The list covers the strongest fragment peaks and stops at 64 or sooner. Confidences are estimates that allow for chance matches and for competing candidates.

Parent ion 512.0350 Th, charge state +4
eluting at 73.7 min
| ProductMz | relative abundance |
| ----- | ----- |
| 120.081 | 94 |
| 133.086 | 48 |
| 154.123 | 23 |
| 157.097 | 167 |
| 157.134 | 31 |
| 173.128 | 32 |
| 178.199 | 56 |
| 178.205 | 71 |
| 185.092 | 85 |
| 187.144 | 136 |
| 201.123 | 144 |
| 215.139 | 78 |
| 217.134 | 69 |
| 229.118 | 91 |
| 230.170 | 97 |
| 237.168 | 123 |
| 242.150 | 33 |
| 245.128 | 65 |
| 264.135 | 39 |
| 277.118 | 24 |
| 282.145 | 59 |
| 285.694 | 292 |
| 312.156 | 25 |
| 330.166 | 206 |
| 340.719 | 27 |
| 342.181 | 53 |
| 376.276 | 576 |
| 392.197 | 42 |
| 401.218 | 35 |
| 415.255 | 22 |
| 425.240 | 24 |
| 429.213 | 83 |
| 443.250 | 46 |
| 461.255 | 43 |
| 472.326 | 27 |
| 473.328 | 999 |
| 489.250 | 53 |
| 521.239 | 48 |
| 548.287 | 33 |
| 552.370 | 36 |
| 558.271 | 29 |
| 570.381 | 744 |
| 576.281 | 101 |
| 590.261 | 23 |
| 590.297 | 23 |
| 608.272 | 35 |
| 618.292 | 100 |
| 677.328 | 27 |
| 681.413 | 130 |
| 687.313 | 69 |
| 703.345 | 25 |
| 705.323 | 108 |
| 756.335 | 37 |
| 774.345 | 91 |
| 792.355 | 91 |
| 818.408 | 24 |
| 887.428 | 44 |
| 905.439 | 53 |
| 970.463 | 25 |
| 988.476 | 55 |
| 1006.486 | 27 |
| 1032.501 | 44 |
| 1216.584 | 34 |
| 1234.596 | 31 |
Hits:
- SPPFFESLTLDLQPPK[TMT6plex]	secure
Theoretical neutral mass: 2044.1084 Da
Explained intensity: 91%
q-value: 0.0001
Observed mass: 2044.111 Da
Residues whose order the peaks leave open: S1-P2, L10-D11, L12-Q13
Fragment matches: F immonium 120.081, a2+ 157.097, int(SL-CO) 173.128, b2+ 185.092, int(LT-CO) 187.144, int(SL) 201.123, int(LT) 215.139, int(PF-CO) 217.134, int(LD) 229.118, intact tag 230.170, y2++ 237.168, int(LQ) 242.150, int(PF) 245.128, b3-H2O+ 264.135, int(FE) 277.118, b3+ 282.145, y3++ 285.694, int(ESL-H2O) 312.156, int(ESL) 330.166, int(PPF) 342.181, y1+ 376.276, int(PFF) 392.197, a4+ 401.218, int(SLTL) 415.255, b4+ 429.213, int(LTLD) 443.250, y2+ 473.328, int(PPFF) 489.250, int(PFFE) 521.239, a5+ 548.287, y3-H2O+ 552.370, b5-H2O+ 558.271, y3+ 570.381, b5+ 576.281, int(PFFES) 608.272, int(PPFFE) 618.292, a6+ 677.328, y4-NH3+ 681.413, b6-H2O+ 687.313, b6+ 705.323, b7-H2O+ 774.345, b7+ 792.355, b8-H2O+ 887.428, b8+ 905.439, b9-H2O+ 988.476, b9+ 1006.486, b11-H2O+ 1216.584, b11+ 1234.596

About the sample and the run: Sample: Mus musculus. Sample conditions: run type: fraction series; material: liver; genotype: Hlcs floxed; time: 24 h fasted; tmt mix: eGFP-injected control and iCre-injected Hlcs liver knockout; fraction: 5. Protein cleavage by trypsin. The peptide ions were fragmented by HCD; the mass spectrometer was Orbitrap Fusion Lumos.